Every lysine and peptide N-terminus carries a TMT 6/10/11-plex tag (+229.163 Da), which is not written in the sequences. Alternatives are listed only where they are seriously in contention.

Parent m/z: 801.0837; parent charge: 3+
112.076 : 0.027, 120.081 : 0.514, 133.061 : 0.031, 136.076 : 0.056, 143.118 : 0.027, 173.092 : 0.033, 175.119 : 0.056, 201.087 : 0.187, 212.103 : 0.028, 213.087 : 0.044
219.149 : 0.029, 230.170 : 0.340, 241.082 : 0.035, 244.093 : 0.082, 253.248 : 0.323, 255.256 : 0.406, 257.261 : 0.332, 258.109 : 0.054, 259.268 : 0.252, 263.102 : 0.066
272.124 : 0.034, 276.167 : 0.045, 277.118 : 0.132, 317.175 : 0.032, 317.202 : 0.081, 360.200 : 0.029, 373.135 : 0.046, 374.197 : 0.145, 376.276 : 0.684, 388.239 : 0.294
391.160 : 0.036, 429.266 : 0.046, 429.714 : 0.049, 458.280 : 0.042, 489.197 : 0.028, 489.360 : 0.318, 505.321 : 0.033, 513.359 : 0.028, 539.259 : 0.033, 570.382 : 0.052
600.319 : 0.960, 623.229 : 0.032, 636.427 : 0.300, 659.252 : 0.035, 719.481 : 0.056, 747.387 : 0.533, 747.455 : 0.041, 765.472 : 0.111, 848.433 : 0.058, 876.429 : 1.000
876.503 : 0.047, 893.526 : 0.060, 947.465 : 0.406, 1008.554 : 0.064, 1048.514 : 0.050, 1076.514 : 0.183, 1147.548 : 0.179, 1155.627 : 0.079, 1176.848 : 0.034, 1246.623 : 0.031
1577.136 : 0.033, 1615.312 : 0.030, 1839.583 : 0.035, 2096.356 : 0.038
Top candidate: SAPDFEAEAVFDQEFIK (confidence 0.99)
Theoretical neutral mass: 2400.2255 Da
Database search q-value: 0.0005
Termini: one end was not made by the enzyme
Stretches of unproven order: P3-D4
Labelled peaks:
mz,ion
876.429,b6
600.319,b4
376.276,y1
747.387,b5
120.081,immonium F
947.465,b7
230.170,cleaved tag
489.360,y2
636.427,y3
388.239,b2
201.087,int. EA
1076.514,b8
1147.548,b9
277.118,int. FE
765.472,y4
244.093,int. DQ
317.202,b1
1155.627,y7
263.102,int. DF
1008.554,y6
893.526,y5
848.433,a6
258.109,int. QE
1048.514,a8
876.503,y5-17
373.135,int. DQE
213.087,int. PD
747.455,y4-18
391.160,int. FDQ
272.124,int. AEA
173.092,int. EA-28
1246.623,b10
489.197,int. PDFE

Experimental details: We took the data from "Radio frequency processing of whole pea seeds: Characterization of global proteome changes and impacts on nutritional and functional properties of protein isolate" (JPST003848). Organism of origin: Lathyrus oleraceus subsp. oleraceus. Conditions of this sample: material: seed protein isolate. The digest was prepared with trypsin. Mass spectrometer used: Q Exactive.